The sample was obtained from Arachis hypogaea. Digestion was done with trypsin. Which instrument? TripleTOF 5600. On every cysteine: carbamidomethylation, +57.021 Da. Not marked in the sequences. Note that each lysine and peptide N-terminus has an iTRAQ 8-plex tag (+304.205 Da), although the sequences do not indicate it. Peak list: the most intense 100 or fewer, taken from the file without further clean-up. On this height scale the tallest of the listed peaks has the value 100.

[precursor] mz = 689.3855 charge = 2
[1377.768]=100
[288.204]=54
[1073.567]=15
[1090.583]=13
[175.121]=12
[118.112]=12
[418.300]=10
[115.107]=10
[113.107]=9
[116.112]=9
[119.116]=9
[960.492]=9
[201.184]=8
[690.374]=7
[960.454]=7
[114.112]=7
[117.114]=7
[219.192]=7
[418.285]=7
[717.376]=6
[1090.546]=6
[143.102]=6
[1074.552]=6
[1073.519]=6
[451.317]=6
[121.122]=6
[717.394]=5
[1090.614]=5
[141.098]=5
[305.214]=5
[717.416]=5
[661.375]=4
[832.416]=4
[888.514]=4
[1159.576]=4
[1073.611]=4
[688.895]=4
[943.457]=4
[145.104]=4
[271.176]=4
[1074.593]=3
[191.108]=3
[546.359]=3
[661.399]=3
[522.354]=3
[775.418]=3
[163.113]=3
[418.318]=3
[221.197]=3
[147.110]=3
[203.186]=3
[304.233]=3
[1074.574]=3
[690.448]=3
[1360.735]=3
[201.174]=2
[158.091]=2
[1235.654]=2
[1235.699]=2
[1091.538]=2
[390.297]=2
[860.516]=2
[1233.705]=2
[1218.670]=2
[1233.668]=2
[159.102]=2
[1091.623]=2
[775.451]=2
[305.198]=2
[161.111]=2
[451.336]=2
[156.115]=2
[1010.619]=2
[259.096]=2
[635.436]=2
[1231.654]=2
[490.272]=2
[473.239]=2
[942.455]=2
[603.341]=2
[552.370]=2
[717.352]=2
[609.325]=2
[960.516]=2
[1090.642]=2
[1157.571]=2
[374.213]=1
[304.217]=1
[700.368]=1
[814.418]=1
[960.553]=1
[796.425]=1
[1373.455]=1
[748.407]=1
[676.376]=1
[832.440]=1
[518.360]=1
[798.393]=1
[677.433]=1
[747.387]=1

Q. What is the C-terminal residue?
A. R, arginine.

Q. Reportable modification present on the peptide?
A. No modifications to list.

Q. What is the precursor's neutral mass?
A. By the relation M = (m/z − 1.00728) × 2, M is 1376.756 Da.

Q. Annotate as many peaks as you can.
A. 175.121: y(1); 288.204: y(2); 490.272: y(4); 603.341: y(5); 717.394: y(6); 832.416: y(7); 960.492: y(8); 418.300: b(1); 546.359: b(2); 661.375: b(3); 775.418: b(4); 888.514: b(5); 1090.583: b(7); 158.091: y(1)-NH3; 271.176: y(2)-NH3; 473.239: y(4)-NH3; 700.368: y(6)-NH3; 814.418: y(7)-H2O; 942.455: y(8)-H2O; 943.457: y(8)-NH3; 1073.567: b(7)-NH3; 390.297: a(1); 518.360: a(2); 860.516: a(5); 1377.768: precursor; 305.214: cleaved tag; 113.107: reporter ion; 114.112: reporter ion; 115.107: reporter ion; 116.112: reporter ion; 117.114: reporter ion; 118.112: reporter ion; 119.116: reporter ion; 121.122: reporter ion; 1074.574: b(7)-NH3 iso1

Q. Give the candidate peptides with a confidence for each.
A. IQDNLSDLR
Assignment confidence: secure, 99%

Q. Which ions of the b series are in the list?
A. b1, b2, b3, b4, b5 and b7.

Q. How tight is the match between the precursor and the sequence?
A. A theoretical m/z of 689.3856 puts the error at -0.1 ppm.

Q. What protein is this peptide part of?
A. 5-oxoprolinase (Ahy_B10g101217, A0A444WYV4), residues 922 to 930 (not unique: other genes encoding it, 1).